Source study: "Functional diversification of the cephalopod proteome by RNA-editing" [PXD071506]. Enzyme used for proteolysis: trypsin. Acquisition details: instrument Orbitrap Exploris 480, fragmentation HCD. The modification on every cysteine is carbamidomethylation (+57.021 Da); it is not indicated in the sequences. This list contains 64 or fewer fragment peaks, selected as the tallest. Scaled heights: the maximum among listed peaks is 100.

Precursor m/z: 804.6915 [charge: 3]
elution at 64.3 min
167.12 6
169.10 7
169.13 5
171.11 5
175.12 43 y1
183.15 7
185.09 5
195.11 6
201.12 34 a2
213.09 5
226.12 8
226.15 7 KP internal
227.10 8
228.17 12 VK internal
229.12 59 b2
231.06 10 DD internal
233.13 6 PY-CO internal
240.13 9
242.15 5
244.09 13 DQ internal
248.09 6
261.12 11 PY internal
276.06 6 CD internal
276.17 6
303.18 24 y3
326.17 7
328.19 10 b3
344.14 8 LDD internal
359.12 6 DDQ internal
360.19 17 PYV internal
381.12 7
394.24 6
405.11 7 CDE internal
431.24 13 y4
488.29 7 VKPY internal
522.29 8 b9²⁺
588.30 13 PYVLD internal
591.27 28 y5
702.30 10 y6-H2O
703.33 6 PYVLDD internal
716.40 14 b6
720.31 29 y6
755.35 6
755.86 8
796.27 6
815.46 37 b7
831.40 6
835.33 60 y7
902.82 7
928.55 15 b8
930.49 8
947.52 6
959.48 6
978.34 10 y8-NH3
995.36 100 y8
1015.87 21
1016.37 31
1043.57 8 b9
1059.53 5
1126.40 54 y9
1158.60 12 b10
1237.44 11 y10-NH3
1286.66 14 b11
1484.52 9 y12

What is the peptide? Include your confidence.
VEVKPYVLDDQMCDECQGAR (almost certain)